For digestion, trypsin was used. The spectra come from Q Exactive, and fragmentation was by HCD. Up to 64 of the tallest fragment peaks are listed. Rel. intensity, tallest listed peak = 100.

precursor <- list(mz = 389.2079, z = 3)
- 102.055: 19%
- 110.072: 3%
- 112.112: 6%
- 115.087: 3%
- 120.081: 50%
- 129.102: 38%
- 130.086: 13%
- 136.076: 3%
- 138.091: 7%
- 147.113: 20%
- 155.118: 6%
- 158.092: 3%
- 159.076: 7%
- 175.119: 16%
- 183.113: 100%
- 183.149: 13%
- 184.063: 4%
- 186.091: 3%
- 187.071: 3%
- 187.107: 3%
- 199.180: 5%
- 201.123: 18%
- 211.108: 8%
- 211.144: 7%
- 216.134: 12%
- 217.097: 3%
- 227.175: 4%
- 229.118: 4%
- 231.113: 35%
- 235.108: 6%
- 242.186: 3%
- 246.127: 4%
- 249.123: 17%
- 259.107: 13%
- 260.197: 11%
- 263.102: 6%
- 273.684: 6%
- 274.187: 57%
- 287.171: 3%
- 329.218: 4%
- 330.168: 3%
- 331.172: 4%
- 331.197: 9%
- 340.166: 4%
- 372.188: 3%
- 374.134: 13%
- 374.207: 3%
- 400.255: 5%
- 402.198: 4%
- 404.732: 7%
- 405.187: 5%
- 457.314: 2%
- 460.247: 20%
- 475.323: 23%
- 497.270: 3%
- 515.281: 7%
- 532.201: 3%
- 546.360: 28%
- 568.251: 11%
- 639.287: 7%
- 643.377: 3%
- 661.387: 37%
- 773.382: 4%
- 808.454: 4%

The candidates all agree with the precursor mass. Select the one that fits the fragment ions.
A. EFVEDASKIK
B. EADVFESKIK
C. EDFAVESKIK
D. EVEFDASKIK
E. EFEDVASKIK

D, that is, EVEFDASKIK.

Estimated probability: 0.99
Ion assignments: 120.081 imm F, 129.102 y1-H2O, 661.387 y6, 546.360 y5, 475.323 y4, 460.247 y8-H2O^2+, 147.113 y1, 102.055 a1, 201.123 a2, 130.086 y1-NH3, 260.197 y2, 331.197 y6^2+, 211.108 b2-H2O, 404.732 y7^2+, 273.684 y5^2+, 400.255 internal ASKI, 808.454 y7, 329.218 internal SKI, 229.118 b2, 402.198 internal DASK, 643.377 y6-H2O, 242.186 y2-H2O, 330.168 a3, 287.171 internal ASK, 457.314 y4-H2O